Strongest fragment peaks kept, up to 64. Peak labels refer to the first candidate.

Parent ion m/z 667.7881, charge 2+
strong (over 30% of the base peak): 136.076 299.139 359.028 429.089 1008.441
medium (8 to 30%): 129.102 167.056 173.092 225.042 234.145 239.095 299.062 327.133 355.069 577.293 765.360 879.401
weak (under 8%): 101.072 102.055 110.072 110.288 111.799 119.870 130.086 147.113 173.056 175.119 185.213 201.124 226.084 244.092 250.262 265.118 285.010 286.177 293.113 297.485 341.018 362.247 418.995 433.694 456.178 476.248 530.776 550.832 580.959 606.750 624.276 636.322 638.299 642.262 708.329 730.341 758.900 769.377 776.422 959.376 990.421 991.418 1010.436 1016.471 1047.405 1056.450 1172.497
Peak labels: 101.072 immonium Q | 102.055 immonium E | 129.102 y1-H2O | 130.086 y1-NH3 | 136.076 immonium Y | 147.113 y1 | 226.084 internal EN-H2O | 234.145 y2 | 244.092 internal EN | 265.118 internal YE-CO | 293.113 internal YE | 299.139 a2 | 327.133 b2 | 456.178 b3 | 476.248 y4 | 577.293 y5 | 708.329 y6 | 765.360 y7 | 879.401 y8 | 990.421 y9-H2O | 991.418 y9-NH3 | 1008.441 y9
Putative IDs:
  YYENGMTNQSK, probability 99%
Formula: C56H83N15O21S; Calculated mass: 1333.5609 Da; Cleavages seen: 8 of 10; Protein: Highly divergent homeobox (HDX, Q7Z353); Position in protein: 18-28; Order not shown by the fragments: N8-Q9

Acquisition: Sample from Homo sapiens. Conditions of this sample: strain: U2OS; treatment: hydroxyurea; time: 24 h; extract: His10-SUMO-2 conjugate purification (denaturing). The proteins had been digested by trypsin. Which fragmentation method? HCD.